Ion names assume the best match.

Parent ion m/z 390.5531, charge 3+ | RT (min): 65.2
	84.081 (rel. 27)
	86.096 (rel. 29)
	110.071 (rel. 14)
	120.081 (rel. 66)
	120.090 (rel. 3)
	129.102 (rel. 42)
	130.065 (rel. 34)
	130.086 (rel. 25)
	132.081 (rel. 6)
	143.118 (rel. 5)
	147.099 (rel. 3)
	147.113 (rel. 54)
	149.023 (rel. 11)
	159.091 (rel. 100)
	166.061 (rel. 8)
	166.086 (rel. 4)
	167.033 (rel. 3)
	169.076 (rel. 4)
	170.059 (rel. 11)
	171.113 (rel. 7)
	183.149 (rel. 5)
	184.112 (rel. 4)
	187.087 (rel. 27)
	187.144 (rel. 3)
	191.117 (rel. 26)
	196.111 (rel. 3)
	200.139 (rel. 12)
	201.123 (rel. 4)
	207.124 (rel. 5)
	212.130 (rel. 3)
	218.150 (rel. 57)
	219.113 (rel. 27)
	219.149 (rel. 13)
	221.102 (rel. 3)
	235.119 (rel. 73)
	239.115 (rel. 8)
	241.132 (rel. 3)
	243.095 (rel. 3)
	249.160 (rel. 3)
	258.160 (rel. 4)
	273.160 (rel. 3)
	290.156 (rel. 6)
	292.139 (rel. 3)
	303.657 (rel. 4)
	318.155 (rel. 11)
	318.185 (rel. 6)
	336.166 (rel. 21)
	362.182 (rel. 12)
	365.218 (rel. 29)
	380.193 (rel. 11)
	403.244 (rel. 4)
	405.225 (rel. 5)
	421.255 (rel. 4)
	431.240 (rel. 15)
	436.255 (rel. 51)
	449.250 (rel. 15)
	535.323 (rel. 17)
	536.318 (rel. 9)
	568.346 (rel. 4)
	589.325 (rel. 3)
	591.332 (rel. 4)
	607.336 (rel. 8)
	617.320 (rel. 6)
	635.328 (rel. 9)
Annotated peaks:
Imm-K-17: 84.08
Imm-L/I: 86.10
Imm-H: 110.07
Imm-F: 120.08
y1-18: 129.10
y1-17: 130.09
internal VA-28: 143.12
y1: 147.11
Imm-W: 159.09
internal VA: 171.11
internal AF-28: 191.12
y2-18: 200.14
y2-17: 201.12
a2: 207.12
y2: 218.15
internal AF: 219.11
internal HT-18: 221.10
b2: 235.12
internal HT: 239.12
b3-18: 318.16
b3: 336.17
y3: 365.22
a4: 421.26
b4-18: 431.24
y4: 436.26
b4: 449.25
y5: 535.32
a5: 607.34
b5-18: 617.32
b5: 635.33
Suggested sequence: PHTLWVAFAK [99%]
Calculated monoisotopic mass: 1168.6393 Da | Matched intensity: 77% | Bond coverage: 8 of 9 | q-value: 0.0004 | Source protein: Pre-mRNA-splicing factor SYF1 (XAB2, Q9HCS7) | Protein's organism: Homo sapiens | Order not fixed by the main ion series: P1-H2

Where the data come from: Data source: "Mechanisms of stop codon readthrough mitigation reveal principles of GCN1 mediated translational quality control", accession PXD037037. The study covers Caenorhabditis elegans and Homo sapiens. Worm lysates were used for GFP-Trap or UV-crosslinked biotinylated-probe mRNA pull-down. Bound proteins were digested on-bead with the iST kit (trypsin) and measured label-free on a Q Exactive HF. Enzymatic digestion was performed using trypsin. Tandem mass spectra were obtained on Q Exactive HF by means of HCD fragmentation.